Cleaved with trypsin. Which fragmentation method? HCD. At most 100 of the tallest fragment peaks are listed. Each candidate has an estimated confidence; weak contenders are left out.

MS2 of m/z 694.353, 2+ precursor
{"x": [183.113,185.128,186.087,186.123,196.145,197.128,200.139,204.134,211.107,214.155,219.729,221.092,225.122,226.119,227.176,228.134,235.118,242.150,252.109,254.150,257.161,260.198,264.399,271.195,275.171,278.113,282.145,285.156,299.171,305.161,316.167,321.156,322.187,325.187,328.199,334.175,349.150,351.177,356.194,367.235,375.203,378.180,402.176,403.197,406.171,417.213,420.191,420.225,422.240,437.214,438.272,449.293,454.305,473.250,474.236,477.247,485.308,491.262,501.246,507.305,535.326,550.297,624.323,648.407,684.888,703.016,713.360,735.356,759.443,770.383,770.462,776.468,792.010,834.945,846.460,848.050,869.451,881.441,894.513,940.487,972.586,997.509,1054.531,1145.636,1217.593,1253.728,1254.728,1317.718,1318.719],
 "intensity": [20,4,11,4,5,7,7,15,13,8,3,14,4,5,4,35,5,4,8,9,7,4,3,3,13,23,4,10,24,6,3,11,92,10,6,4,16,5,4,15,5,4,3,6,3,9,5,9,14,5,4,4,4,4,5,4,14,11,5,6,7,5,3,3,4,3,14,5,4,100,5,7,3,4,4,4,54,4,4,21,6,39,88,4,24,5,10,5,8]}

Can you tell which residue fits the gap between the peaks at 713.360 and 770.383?
The residue mass of glycine (G) is 57.021, which matches the gap of 57.023.

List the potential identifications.
  GLYGGAVGYLDFR (secure, 99%)

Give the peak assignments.
770.38 = y6, 322.19 = y2, 1054.53 = y10, 869.45 = y7, 997.51 = y9, 1217.59 = y11, 278.11 = int. YGG, 940.49 = y8, 349.15 = int. YGGA, 221.09 = int. YG, 713.36 = y5, 186.09 = int. GGA, 285.16 = int. GGAV, 305.16 = y2-NH3, 550.30 = y4, 420.19 = y3-NH3, 437.21 = y3, 501.25 = b6-H2O, 334.18 = b3, 316.17 = b3-H2O
Likely also present: LNAIVNHPTM[Oxidation]PVQIIFAGK [z=3] - 204.13 = y2, 228.13 = b2, 275.17 = y3, 299.17 = b3, 422.24 = y4, 535.33 = y5, 648.41 = y6, 776.47 = y7, 972.59 = y9, 1317.72 = y12